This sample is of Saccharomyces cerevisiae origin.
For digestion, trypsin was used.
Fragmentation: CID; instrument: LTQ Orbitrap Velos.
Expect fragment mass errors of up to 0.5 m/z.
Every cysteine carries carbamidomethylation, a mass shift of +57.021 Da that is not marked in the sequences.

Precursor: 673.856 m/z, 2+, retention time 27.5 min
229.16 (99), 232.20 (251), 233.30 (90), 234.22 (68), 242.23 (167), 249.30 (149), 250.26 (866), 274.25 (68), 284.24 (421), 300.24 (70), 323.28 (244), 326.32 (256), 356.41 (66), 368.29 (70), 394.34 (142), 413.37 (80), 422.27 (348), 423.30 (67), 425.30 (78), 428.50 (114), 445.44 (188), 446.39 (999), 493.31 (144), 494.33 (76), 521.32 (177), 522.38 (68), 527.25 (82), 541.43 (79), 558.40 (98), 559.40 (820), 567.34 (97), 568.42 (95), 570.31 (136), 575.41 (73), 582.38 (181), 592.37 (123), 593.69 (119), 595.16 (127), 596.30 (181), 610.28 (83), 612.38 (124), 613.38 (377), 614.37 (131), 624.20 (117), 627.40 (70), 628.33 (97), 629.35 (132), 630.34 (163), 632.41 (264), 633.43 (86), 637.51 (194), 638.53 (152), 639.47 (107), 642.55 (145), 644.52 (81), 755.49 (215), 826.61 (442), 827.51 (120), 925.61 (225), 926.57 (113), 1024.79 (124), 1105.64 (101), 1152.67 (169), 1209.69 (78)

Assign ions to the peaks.
242.23	y2
567.34	y5
755.49	y7
826.61	y8
925.61	y9
1024.79	y10
1152.67	y12
1209.69	y13
323.28	b4
422.27	b5
521.32	b6
592.37	b7
1105.64	b12
575.41	b7-NH3
394.34	a5
493.31	a6
423.30	b5 M+1
522.38	b6 M+1
827.51	y8 M+1
926.57	y9 M+1

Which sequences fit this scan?
1. HGGAVVATSPLDGR(+10.01) - very strong

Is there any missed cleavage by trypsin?
Zero missed sites.